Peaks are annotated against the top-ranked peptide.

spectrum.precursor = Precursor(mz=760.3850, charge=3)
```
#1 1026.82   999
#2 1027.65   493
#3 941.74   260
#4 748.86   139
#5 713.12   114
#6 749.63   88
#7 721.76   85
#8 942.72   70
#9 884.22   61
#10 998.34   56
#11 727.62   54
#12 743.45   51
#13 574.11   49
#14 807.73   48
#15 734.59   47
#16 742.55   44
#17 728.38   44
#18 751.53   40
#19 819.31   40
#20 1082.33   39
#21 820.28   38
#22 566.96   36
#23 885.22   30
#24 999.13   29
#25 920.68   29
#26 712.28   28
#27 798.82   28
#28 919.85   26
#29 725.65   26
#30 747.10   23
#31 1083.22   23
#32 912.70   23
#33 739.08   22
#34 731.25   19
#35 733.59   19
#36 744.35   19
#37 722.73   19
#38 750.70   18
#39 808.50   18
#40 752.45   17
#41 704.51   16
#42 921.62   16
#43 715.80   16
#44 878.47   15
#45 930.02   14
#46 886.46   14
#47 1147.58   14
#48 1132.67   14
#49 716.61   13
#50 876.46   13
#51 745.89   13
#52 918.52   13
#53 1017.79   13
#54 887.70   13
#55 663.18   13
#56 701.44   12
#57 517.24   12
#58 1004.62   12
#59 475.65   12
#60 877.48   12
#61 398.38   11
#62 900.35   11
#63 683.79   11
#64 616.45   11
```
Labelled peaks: y11^2 at 713.12, y18-H2O^3 or y18-NH3^3 at 721.76, y15^2 at 941.74, y16^2 at 998.34, y17^2 at 1026.82
Putative peptide: VQGIDENVTYLC(cam)PYNRPIK
Chance of being right: 0.90
Other candidates: -
Modifications: carbamidomethylation on C12
Chemical formula: C101H159N27O31S
Precursor mass error: -3.7 ppm
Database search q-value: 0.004
Observed mass: 2278.133 Da
Order not fixed by the main ion series: V1-Q2, D5-V8, T9-K19

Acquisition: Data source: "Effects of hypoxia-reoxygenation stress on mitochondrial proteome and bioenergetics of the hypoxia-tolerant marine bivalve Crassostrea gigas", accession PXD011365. The specimen is from Magallana gigas. Experimental condition: material: gill mitochondria; extract: phosphoprotein-enriched mitochondrial proteins. Proteins were digested with trypsin. Fragment masses are of low resolution, good to about 0.5 m/z.